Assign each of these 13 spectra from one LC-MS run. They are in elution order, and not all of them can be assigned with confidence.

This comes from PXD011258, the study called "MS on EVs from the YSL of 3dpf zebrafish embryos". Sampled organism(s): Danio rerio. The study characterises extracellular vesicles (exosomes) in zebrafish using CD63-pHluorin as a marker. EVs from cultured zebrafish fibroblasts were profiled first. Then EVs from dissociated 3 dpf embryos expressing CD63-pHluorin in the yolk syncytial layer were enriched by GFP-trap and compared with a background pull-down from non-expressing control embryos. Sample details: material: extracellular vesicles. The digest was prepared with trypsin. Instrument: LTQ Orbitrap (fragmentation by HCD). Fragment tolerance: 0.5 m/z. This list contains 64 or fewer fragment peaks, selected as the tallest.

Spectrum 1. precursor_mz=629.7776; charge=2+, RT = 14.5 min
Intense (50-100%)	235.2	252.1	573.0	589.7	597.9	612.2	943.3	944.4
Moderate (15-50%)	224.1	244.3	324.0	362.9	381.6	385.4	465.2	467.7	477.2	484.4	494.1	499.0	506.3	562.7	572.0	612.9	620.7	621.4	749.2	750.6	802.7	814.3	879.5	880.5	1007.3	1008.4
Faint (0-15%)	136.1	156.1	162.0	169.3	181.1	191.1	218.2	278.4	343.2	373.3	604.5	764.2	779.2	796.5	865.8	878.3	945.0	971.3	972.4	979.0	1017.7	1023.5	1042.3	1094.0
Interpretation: NHEEEM[+15.9949]NALR
Confidence: 85%
Modified residues: oxidation on M6; Theoretical neutral mass: 1257.5408 Da
Fragment matches:
224.1: a2+
252.1: b2+
362.9: b3-H2O+
573.0: y9++
620.7: precursor-H2O++
749.2: y6+
878.3: y7+
971.3: b8+
972.4: b8+ 13C
1007.3: y8+
1008.4: y8+ 13C

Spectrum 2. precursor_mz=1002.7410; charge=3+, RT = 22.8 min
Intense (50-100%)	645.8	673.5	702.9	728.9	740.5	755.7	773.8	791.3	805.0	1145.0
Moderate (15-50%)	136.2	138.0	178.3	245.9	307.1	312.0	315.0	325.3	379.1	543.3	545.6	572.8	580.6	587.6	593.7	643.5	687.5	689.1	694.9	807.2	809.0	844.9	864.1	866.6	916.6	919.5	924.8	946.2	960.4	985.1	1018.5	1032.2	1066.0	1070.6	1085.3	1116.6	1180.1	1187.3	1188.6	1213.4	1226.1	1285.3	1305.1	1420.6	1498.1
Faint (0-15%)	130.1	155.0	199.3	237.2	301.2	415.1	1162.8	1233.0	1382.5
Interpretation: unidentified

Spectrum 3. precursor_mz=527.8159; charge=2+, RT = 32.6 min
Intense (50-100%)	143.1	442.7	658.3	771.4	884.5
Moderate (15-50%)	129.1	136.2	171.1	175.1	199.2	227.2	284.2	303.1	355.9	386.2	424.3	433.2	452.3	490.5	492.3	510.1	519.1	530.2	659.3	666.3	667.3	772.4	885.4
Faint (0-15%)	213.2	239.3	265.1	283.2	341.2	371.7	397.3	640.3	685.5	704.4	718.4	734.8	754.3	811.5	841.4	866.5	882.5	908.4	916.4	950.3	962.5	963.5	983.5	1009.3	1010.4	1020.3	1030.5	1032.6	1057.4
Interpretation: AVIIEPEKR
Confidence: 98%
Modified residues: none; Theoretical neutral mass: 1053.6182 Da
Fragment matches:
143.1: a2+
171.1: b2+
175.1: y1+
265.1: y4++
284.2: b3+
303.1: y2+
386.2: y6++
397.3: b4+
442.7: y7++
492.3: y8++
640.3: y5-H2O+
658.3: y5+
659.3: y5+ 13C
754.3: y6-NH3+
771.4: y6+
772.4: y6+ 13C
866.5: y7-H2O+
884.5: y7+
885.4: y7+ 13C
983.5: y8+

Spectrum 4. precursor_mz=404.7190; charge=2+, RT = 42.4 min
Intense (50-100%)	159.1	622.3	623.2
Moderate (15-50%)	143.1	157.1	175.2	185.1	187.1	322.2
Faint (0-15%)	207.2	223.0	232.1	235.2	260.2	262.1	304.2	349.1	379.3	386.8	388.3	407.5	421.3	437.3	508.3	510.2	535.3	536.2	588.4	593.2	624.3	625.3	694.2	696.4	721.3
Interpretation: SVSFNVR
Confidence: 80%
Fragment matches:
157.1: y1-H2O+
159.1: a2+
175.2: y1+
187.1: b2+
388.3: y3+
421.3: b4+
535.3: y4+ or b5+
622.3: y5+
623.2: y5+ 13C
721.3: y6+

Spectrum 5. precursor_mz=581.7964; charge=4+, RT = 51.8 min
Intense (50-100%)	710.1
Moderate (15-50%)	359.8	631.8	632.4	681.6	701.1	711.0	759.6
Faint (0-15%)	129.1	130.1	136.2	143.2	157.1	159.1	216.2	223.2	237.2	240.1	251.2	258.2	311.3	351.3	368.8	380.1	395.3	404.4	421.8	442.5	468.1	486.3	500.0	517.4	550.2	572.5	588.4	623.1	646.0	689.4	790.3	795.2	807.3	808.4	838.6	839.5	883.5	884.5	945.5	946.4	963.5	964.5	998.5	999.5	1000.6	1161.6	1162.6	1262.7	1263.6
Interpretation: no peptide assigned

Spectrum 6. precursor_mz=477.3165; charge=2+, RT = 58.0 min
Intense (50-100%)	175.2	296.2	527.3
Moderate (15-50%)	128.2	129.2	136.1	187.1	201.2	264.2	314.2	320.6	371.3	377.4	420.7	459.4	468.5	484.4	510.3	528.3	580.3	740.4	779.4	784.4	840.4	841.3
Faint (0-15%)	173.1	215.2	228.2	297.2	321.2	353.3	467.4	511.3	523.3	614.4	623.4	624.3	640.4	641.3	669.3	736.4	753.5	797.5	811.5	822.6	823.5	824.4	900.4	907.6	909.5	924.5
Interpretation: LSIIPVRR
Confidence: 90%
Modified residues: none; Theoretical neutral mass: 952.6182 Da
Fragment matches:
173.1: a2+
175.2: y1+
201.2: b2+
264.2: y4++
296.2: b3-H2O+
314.2: b3+
377.4: y6++
420.7: y7++
468.5: precursor-H2O++
510.3: y4-NH3+
511.3: y4-NH3+ 13C
527.3: y4+
528.3: y4+ 13C
623.4: b6+
624.3: b6+ 13C
640.4: y5+
641.3: y5+ 13C
736.4: y6-NH3+
753.5: y6+
779.4: b7+
822.6: y7-H2O+
823.5: y7-NH3+
824.4: y7-NH3+ 13C
840.4: y7+

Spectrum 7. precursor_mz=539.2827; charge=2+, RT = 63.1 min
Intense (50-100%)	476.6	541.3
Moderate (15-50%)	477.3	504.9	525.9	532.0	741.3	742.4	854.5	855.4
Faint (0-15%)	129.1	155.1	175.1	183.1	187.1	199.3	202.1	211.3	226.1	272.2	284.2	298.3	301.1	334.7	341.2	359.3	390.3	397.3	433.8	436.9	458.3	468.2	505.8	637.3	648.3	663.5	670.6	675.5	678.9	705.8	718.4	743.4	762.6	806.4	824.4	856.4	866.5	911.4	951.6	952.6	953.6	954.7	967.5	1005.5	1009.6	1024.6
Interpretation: no peptide assigned

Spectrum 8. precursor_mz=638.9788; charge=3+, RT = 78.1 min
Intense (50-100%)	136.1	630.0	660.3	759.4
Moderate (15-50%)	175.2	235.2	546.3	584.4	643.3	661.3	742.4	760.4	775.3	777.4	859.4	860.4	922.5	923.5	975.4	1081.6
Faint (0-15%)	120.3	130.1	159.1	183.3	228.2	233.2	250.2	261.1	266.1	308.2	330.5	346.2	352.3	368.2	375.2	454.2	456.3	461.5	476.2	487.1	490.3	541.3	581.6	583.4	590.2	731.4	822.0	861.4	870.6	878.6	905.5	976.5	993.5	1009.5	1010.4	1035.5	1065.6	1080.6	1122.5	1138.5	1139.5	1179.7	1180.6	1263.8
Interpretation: GTLNYDESLYVNGNSLR
Confidence: 99%
Modified residues: none; Theoretical neutral mass: 1913.9119 Da
Fragment matches:
136.1: immonium Y
159.1: b2+
175.2: y1+
368.2: b4-H2O+
375.2: y3+
546.3: y5+
643.3: y6-NH3+
660.3: y6+
661.3: y6+ 13C
742.4: y7-NH3+
759.4: y7+
760.4: y7+ 13C
775.3: b7-H2O+
905.5: y8-NH3+
922.5: y8+
923.5: y8+ 13C
993.5: b9+
1035.5: y9+
1122.5: y10+
1138.5: b10-H2O+
1139.5: b10-NH3+

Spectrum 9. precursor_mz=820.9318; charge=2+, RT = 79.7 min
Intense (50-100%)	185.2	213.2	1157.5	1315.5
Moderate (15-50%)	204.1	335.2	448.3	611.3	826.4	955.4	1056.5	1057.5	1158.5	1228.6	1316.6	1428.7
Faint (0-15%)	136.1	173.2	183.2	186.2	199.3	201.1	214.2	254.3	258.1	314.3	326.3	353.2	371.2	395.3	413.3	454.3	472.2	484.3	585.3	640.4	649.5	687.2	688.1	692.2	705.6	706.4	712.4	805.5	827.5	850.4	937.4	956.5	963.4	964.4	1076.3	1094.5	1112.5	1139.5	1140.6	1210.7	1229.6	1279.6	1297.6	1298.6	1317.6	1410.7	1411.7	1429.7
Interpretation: unidentified

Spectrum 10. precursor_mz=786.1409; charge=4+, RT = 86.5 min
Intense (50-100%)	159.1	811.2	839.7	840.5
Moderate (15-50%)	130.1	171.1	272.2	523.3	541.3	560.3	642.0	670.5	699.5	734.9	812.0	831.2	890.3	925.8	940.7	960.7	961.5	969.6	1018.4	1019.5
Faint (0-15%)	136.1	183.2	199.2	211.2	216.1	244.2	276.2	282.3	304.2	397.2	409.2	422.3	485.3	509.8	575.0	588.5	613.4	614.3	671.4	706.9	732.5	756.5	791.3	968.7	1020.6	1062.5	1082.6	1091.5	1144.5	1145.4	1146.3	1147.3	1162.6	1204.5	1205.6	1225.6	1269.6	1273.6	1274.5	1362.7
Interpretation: unassigned

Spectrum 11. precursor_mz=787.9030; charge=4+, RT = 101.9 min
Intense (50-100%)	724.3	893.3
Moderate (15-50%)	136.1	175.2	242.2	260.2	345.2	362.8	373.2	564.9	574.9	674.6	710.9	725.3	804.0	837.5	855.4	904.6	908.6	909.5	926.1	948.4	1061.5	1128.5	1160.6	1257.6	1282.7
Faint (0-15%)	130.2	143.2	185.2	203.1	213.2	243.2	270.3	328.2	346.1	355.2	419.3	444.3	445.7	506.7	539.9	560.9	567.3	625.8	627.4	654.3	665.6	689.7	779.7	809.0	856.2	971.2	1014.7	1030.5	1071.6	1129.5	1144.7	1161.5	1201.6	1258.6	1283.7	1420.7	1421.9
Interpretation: not identified

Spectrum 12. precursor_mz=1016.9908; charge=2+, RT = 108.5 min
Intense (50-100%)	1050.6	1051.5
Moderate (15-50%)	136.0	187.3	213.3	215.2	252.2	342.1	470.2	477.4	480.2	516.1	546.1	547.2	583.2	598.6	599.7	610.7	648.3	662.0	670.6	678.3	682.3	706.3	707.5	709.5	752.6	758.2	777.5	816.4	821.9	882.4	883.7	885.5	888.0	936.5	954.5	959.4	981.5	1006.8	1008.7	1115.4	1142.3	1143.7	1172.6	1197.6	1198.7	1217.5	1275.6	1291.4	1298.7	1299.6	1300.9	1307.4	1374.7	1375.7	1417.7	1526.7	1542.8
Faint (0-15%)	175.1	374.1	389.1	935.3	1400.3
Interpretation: TLFEDETFPATVDSLGYK
Confidence: 90%
Modified residues: none; Theoretical neutral mass: 2031.9677 Da
Fragment matches:
136.0: immonium Y
215.2: b2+
477.4: y9++
480.2: y4+
682.3: y6+
882.4: y8+
936.5: y9-NH3+
1050.6: y10+
1051.5: y10+ 13C
1197.6: y11+
1298.7: y12+
1299.6: y12+ 13C
1542.8: y14+

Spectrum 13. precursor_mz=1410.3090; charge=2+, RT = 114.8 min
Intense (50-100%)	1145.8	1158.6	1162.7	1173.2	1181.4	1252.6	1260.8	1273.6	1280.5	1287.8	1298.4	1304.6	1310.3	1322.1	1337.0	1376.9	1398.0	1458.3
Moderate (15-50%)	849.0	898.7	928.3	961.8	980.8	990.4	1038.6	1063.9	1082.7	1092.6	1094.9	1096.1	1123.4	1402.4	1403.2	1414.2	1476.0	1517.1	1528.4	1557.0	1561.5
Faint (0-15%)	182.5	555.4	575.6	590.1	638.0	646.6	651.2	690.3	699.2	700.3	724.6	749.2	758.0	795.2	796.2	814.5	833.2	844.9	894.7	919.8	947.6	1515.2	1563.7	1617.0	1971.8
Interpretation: not identified